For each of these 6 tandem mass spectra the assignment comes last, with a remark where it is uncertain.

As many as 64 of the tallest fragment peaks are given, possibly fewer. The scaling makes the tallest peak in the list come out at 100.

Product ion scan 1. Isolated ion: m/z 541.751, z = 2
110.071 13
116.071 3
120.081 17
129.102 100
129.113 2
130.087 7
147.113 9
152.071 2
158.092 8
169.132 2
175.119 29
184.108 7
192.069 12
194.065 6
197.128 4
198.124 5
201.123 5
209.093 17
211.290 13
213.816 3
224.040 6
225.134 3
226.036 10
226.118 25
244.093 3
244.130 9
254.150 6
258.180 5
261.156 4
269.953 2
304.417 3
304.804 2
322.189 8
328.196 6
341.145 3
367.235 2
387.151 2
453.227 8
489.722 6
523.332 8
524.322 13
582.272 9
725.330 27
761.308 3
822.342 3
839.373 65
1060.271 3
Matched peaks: 175.119 y1; 322.189 y2; 453.227 y3; 582.272 y4; 725.330 y5; 839.373 y6; 244.130 b2; 761.308 b6; 158.092 y1-NH3; 822.342 y6-NH3; 226.118 b2-H2O; 341.145 b3-NH3; 387.151 internal-NE(+14.02)E; 120.081 Imm-F; 129.113 Imm-R
First choice: DKNE(+14.02)EMFR (prob. 85%)
Matched intensity: 43%; Neutral mass: 1081.487 Da

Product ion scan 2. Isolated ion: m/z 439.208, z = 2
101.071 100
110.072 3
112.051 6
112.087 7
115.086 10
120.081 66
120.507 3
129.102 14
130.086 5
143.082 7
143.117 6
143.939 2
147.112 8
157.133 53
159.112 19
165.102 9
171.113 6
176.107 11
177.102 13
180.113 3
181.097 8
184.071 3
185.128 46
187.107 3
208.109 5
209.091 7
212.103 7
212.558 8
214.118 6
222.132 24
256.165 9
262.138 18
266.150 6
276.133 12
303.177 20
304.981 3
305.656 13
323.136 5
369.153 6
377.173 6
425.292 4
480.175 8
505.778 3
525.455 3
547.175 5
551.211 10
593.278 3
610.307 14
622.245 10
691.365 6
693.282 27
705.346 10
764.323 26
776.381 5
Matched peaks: 147.112 y1; 262.138 y2; 480.175 y4; 551.211 y5; 622.245 y6; 693.282 y7; 764.323 y8; 185.128 b2; 256.165 b3; 129.102 y1-H2O; 130.086 y1-NH3; 157.133 a2; 214.118 internal-AAA
First choice: IAAAACDDK (prob. 90%)
Neutral mass: 876.401 Da

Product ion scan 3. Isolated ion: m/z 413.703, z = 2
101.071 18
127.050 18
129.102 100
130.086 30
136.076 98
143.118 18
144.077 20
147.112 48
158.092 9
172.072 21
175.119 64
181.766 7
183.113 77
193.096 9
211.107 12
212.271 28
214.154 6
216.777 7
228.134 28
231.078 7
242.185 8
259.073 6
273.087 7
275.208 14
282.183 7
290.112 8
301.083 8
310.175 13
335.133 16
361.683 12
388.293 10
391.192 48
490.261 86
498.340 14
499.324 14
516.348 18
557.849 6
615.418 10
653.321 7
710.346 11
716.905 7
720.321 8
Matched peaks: 175.119 y1; 391.192 y3; 490.261 y4; 653.321 y5; 710.346 y6; 172.072 b2; 335.133 b3; 158.092 y1-NH3; 144.077 a2; 136.076 Imm-Y
First choice: NGYVTDR selected as M+2 (prob. 99%)
Matched intensity: 40%; Neutral mass: 825.391 Da (M+2 peak)

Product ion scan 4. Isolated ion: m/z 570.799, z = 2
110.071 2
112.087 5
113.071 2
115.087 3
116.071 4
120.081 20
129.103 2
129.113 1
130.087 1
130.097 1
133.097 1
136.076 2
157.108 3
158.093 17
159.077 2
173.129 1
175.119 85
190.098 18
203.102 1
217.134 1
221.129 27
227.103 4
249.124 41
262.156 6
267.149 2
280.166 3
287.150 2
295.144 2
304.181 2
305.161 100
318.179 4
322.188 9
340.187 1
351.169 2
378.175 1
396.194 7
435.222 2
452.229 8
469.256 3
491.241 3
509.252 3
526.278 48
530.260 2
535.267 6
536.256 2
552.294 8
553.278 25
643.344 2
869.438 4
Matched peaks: 175.119 y1; 318.179 y2; 530.260 y4; 643.344 y5; 869.438 y7; 435.222 y7 2+; 159.077 b2; 157.108 y1-H2O; 158.093 y1-NH3; 526.278 y9-H2O 2+; 340.187 internal-IPE; 112.087 Imm-R-NH3; 129.113 Imm-R
First choice: ASIPELPDE(+14.02)R (prob. 90%)
Matched intensity: 35%; Neutral mass: 1139.583 Da

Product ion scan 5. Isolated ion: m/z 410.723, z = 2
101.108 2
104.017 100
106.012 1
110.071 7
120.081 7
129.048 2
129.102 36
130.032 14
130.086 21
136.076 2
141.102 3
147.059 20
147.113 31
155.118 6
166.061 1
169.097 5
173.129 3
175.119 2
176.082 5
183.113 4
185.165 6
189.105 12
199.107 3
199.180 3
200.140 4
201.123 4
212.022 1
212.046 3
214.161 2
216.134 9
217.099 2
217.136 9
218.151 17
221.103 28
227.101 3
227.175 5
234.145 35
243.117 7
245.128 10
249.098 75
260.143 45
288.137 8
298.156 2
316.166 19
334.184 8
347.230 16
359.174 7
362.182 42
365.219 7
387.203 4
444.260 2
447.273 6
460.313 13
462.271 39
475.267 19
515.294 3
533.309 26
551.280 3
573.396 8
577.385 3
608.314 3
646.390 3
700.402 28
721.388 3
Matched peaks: 147.113 y1; 218.151 y2; 365.219 y3; 462.271 y4; 533.309 y5; 646.390 y6; 288.137 b2; 359.174 b3; 129.102 y1-H2O; 130.086 y1-NH3; 200.140 y2-H2O; 201.123 y2-NH3; 444.260 y4-H2O; 147.059 a1; 260.143 a2; 316.166 internal-APF; 387.203 internal-APFA; 101.108 Imm-K; 120.081 Imm-F
First choice: C[+71.0371]LAPFAK (prob. 90%)
Neutral mass: 819.431 Da

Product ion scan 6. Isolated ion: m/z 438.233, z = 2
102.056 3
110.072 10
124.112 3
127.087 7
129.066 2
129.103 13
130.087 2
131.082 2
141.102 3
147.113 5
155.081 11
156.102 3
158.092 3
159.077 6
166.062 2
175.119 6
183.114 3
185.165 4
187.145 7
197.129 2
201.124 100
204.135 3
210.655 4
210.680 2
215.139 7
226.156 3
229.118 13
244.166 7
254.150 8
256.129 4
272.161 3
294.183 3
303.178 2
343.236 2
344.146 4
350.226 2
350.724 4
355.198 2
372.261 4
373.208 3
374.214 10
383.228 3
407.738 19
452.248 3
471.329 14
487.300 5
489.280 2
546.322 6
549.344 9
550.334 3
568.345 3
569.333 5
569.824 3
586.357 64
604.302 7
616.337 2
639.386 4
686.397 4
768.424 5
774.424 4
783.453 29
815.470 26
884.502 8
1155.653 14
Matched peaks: 175.119 y1; 604.302 y5; 159.077 b2; 272.161 b3; 158.092 y1-NH3; 254.150 b3-H2O; 131.082 a2; 244.166 a3
First choice: TGISAQE(+14.02)R (prob. 20%); else TGTLQEAR (prob. 10%)
Neutral mass: 874.451 Da

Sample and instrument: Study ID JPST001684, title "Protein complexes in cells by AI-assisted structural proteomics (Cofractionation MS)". The sample was prepared from Bacillus subtilis subsp. subtilis str. 168. Digestion enzyme: trypsin. MS instrument: Q Exactive.